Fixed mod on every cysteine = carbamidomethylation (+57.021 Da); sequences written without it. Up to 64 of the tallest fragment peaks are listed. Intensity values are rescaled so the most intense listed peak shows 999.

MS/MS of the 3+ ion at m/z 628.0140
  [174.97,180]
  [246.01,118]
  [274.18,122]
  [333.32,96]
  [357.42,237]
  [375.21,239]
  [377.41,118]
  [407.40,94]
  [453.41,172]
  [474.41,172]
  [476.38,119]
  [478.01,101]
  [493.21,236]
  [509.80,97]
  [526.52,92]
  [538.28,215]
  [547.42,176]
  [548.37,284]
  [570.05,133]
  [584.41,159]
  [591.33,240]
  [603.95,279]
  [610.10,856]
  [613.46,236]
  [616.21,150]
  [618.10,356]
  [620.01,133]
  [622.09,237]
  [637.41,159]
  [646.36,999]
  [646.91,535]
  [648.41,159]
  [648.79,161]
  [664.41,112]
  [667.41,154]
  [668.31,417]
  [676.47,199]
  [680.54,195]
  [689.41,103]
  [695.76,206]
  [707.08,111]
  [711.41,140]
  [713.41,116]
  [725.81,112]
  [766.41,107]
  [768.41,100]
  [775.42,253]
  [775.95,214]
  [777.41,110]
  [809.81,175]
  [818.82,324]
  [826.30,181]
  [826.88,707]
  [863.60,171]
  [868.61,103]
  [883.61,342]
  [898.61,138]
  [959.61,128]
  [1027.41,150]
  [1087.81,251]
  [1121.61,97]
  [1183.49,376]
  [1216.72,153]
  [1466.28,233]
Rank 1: NQARPVGSLGILEDVSAR
How sure: secure, 99%
Chemical formula: C79H136N26O27
Monoisotopic mass: 1881.0068 Da
Intensity explained: 26%
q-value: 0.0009
Protein: Nicotinate-nucleotide--dimethylbenzimidazole phosphoribosyltransferase (cobT, A0A975GEH6)
Location: 28-45
Assignments:
174.97 → y1
246.01 → y2
274.18 → y5²⁺
333.32 → y3
453.41 → b9-H2O²⁺ or b4-NH3
538.28 → b11-H2O²⁺
547.42 → y5 or b11²⁺
603.95 → b12²⁺
622.09 → precursor-H2O³⁺
648.41 → b6-H2O
668.31 → b13²⁺
676.47 → y6
707.08 → y14²⁺
725.81 → b14²⁺
766.41 → b15-H2O²⁺
775.42 → b15²⁺
818.82 → b16²⁺
959.61 → y9
1216.72 → y12

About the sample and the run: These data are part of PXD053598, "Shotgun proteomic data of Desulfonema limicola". Sample source (organism): Desulfonema limicola str. Jadebusen. Sample conditions: strain: Jadebusen; material: cells; extract: whole-cell urea/thiourea lysate, tryptic in-solution digest (shotgun). Digestion enzyme: trypsin. Data acquired on Bruker Daltonics amaZon series. Fragments were measured at unit resolution, so match them within 0.5 m/z.